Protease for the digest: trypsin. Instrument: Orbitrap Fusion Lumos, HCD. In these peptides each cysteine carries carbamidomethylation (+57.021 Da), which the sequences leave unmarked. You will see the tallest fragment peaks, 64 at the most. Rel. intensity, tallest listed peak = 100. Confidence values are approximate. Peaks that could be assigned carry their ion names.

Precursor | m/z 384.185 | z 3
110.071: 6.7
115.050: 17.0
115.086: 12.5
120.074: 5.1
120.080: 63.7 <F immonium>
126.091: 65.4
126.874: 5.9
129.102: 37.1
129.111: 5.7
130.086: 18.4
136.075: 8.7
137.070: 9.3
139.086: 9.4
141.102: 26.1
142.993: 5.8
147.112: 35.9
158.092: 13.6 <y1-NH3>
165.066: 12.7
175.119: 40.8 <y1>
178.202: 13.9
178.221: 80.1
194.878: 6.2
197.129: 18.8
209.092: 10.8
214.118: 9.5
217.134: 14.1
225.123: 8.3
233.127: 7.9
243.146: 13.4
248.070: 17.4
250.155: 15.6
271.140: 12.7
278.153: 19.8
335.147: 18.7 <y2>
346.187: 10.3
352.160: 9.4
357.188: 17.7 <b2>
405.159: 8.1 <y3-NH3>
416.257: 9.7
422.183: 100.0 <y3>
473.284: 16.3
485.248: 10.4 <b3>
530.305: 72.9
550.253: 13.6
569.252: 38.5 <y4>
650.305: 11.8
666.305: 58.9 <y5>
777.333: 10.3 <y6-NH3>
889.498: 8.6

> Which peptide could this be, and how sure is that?
NK[GG]QPFSCR
Confidence: very high
Could also be: none

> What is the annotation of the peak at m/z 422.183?
The peak at m/z 422.183 belongs to y3, i.e. the last 3 residues (SCR), charge 1+.